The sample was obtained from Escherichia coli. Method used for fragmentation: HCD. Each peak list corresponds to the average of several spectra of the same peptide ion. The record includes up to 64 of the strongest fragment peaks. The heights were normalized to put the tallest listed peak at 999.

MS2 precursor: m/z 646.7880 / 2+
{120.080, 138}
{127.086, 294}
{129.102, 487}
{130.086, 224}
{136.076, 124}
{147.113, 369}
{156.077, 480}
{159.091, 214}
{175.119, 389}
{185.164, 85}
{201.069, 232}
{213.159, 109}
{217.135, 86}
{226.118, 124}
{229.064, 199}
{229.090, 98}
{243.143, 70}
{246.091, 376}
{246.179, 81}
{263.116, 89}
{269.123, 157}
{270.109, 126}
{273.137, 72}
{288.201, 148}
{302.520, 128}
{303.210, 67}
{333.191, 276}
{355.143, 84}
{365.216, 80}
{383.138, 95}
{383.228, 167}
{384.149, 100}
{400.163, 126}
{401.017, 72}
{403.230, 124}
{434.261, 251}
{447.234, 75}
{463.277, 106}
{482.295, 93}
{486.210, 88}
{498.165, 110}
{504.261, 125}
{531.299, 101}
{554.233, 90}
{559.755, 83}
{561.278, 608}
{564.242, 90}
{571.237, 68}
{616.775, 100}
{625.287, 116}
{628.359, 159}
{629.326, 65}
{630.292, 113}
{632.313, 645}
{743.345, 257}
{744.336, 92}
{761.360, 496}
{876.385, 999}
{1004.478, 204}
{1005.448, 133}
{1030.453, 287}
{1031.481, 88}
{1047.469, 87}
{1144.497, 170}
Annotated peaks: y1+ (147.113), y2+ (333.191), y3+ (447.234), y4+ (504.261), y5+ (561.278), y6+ (632.313), y7+ (761.360), y8+ (876.385), b2+ (246.091), y1-H2O+ (129.102), y1-NH3+ (130.086), y7-H2O+ (743.345), y7-NH3+ (744.336), y9-NH3+ (1030.453), y10-NH3+ (1144.497), b2-NH3+ (229.064), b3-NH3+ (400.163), int. GGN (229.090), imm(W) (159.091)
Interpretation: MNK(carb)DEAGGNWK
Confidence in the match: 99%
Mods: carbamylation on K3
Formula: C53H81N17O19S
Calculated mass: 1291.5615 Da
Explained intensity: 51%
Backbone bonds with an ion: 9 of 10
Stretches of unproven order: M1-N2